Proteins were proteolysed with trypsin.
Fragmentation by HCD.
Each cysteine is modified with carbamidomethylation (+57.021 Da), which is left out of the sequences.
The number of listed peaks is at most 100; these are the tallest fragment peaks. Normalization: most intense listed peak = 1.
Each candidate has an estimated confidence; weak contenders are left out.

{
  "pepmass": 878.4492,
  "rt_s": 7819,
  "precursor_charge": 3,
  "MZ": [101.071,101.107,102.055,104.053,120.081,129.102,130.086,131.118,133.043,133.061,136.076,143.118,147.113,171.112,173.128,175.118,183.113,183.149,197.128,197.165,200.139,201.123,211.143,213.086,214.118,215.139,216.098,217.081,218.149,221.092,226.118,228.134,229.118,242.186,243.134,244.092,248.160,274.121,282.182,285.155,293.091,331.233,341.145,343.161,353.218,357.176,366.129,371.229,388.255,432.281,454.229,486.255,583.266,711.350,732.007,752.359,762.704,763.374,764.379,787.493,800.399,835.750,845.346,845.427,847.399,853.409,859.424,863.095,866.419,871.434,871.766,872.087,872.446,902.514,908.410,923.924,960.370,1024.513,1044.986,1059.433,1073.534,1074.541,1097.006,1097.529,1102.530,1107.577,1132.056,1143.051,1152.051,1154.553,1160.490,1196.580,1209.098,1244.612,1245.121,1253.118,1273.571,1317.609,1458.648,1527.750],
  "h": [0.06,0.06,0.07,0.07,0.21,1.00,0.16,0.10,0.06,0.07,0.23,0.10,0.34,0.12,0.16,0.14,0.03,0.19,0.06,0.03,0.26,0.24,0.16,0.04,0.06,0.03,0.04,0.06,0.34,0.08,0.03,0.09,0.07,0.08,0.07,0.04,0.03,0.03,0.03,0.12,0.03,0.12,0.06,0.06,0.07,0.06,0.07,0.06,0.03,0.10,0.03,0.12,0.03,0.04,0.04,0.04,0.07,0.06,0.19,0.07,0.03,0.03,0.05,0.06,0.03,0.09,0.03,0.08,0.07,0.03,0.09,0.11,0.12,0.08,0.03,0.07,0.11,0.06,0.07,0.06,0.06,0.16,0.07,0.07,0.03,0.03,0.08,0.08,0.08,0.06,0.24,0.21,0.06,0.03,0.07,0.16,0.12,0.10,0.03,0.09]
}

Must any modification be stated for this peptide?
The answer is no.

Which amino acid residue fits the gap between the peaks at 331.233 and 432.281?
The residue mass of threonine (T) is 101.048, which matches the gap of 101.048.

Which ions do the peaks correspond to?
a1 101.107, E immonium 102.055, y1-H2O 129.102, y1-NH3 130.086, C(cam) immonium 133.043, y1 147.113, y2-H2O 200.139, y2-NH3 201.123, y2 218.149, b2 242.186, y3 331.233, b3-H2O 353.218, b3 371.229, y4 432.281, b4 486.255, b12²⁺ 752.359, y7 787.493, y21³⁺ 835.750, b14²⁺ 866.419, precursor-H2O³⁺ 872.446, y8 902.514, b15²⁺ 923.924, b17²⁺ 1044.986, y18²⁺ 1074.541, y19²⁺ 1132.056, b19-H2O²⁺ 1143.051, b19²⁺ 1152.051, y20²⁺ 1196.580, y21-NH3²⁺ 1244.612, y21-NH3²⁺+i 1245.121, y21²⁺ 1253.118

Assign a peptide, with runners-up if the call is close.
* KLEDECSELKRDIDDLELTLAK [very strong]